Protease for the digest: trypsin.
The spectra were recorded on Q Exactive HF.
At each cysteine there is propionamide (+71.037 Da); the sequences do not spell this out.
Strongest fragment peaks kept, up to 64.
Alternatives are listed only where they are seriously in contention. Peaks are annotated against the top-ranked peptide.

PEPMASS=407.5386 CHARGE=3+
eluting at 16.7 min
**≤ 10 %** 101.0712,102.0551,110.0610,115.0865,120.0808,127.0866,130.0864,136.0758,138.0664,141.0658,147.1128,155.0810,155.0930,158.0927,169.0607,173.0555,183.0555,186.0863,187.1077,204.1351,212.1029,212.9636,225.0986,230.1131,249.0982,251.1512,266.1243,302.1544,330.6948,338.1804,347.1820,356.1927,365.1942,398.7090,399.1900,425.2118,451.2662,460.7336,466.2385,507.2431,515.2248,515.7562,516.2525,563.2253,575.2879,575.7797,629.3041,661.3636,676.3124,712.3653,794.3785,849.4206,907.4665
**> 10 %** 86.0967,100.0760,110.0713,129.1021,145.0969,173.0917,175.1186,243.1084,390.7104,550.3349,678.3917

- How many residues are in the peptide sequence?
  Number of residues: 11.

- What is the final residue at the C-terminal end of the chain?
  Serine, i.e. S.

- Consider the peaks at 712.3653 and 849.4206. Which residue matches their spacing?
  gap=137.0553; residue=histidine (H); residue mass=137.0589

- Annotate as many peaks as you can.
  243.1084 y2+ | 356.1927 y3+ | 712.3653 y6+ | 849.4206 y7+ | 425.2118 y7++ | 460.7336 y8++ | 575.2879 y10++ | 173.0917 b2+ | 225.0986 y2-H2O+ | 338.1804 y3-H2O+ | 451.2662 y4-H2O+ | 515.7562 y9-H2O++ | 516.2525 y9-NH3++ | 155.0810 b2-H2O+ | 145.0969 a2+ | 212.1029 internal-TQ-H2O | 230.1131 internal-TQ | 251.1512 internal-IH | 86.0967 immonium L/I | 101.0712 immonium Q | 102.0551 immonium E | 110.0713 immonium H

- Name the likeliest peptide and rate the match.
  ATQAHENIIHS (confidence 0.99)

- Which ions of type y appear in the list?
  y2, y3, y6, y7, y8 and y10.

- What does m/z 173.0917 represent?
  That peak, m/z 173.0917, is b2+: the first 2 residues (AT), charge 1+.

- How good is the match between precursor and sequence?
  Calculation gives m/z 407.5388, hence an error of -0.5 ppm.